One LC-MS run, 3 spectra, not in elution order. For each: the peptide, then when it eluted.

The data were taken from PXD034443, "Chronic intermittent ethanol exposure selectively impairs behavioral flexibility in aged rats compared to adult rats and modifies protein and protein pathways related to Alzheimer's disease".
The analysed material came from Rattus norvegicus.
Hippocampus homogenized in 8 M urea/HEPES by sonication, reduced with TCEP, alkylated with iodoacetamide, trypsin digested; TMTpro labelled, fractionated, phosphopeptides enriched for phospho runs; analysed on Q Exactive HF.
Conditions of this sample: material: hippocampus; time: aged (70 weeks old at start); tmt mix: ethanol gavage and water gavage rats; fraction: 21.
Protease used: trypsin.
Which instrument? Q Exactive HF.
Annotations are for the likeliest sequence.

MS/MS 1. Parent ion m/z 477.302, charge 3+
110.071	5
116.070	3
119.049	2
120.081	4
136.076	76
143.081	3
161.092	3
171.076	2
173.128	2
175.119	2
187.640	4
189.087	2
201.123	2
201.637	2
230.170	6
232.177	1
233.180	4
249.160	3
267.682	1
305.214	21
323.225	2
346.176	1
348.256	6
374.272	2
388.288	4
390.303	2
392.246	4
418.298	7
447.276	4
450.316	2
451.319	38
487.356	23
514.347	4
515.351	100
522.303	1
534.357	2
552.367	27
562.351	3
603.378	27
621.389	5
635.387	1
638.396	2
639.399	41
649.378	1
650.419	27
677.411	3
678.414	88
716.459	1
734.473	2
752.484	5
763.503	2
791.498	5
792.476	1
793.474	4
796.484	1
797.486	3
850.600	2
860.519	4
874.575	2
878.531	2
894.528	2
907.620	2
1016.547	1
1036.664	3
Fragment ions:
451.319	y1+ +K(tmtpro)
552.367	y2+ +T
639.399	y3+ +S
752.484	y4+ +L
515.351	b2+ +(tmtpro)-PL
678.414	b3+ +Y
791.498	b4+ +L
878.531	b5+ +S
534.357	y2-H2O+
267.682	y2-H2O++
621.389	y3-H2O+
734.473	y4-H2O+
860.519	b5-H2O+
374.272	a1+
487.356	a2+
650.419	a3+
763.503	a4+
161.092	internal-ST-CO
171.076	internal-ST-H2O
173.128	internal-LS-CO
189.087	internal-ST
201.123	internal-LS
136.076	imm. Y
305.214	whole tag
Likeliest peptide: (tmtpro)-PLYLSTK(tmtpro)
Confidence in the match: 99%
Eluted at 63.6 min

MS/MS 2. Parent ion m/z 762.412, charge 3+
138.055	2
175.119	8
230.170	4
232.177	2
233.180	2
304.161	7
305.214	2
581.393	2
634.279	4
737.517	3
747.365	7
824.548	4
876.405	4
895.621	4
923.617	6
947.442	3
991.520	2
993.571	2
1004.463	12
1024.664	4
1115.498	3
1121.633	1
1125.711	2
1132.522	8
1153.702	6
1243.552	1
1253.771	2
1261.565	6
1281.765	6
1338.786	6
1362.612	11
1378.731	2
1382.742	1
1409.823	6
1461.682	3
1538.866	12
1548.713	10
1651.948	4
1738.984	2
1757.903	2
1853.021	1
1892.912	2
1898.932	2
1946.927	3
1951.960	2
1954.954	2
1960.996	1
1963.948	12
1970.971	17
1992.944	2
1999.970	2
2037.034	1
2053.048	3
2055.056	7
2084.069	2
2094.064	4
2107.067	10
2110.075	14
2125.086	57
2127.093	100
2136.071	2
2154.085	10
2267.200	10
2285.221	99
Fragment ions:
175.119	y1+ +R
304.161	y2+ +E
634.279	y5+ +SNE
747.365	y6+ +L
876.405	y7+ +E
947.442	y8+ +A
1004.463	y9+ +G
1132.522	y10+ +Q
1261.565	y11+ +E
1362.612	y12+ +T
1461.682	y13+ +V
1548.713	y14+ +S
737.517	b1+ +(tmtpro)-K(tmtpro)
824.548	b2+ +S
923.617	b3+ +V
1024.664	b4+ +T
1153.702	b5+ +E
1281.765	b6+ +Q
1338.786	b7+ +G
1409.823	b8+ +A
1538.866	b9+ +E
1651.948	b10+ +L
1738.984	b11+ +S
1853.021	b12+ +N
1115.498	y10-NH3+
1243.552	y11-H2O+
895.621	a3+
1125.711	a5+
1253.771	a6+
2285.221	precursor+
305.214	whole tag
Likeliest peptide: (tmtpro)-K(tmtpro)SVTEQGAELSNEER
Confidence in the match: 99%
Eluted at 35.5 min

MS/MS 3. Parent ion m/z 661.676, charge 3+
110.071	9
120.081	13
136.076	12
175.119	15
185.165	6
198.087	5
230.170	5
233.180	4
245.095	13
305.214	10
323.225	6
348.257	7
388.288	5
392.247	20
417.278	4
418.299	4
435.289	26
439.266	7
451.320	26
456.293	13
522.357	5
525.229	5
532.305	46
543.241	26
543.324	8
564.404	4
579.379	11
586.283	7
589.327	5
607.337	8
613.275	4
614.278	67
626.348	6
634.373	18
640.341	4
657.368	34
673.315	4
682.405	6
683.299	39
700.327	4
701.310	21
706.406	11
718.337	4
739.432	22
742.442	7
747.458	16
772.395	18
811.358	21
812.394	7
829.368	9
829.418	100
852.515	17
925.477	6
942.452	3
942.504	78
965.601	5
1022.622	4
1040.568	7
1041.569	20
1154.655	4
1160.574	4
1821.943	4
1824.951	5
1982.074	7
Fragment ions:
175.119	y1+ +R
456.293	y4+ +PAL
543.324	y5+ +S
657.368	y6+ +N
772.395	y7+ +D
829.418	y8+ +G
942.504	y9+ +L
1041.569	y10+ +V
1154.655	y11+ +L
392.247	b1+ +(tmtpro)-S
543.241	b2+ +C(triox)
614.278	b3+ +A
701.310	b4+ +S
829.368	b5+ +Q
942.452	b6+ +L
439.266	y4-NH3+
640.341	y6-NH3+
812.394	y8-NH3+
925.477	y9-NH3+
525.229	b2-H2O+
683.299	b4-H2O+
811.358	b5-H2O+
586.283	a3+
673.315	a4+
305.214	whole tag
Likeliest peptide: (tmtpro)-SC(triox)ASQLVLGDNSPALR
Confidence in the match: 90%
Eluted at 81.2 min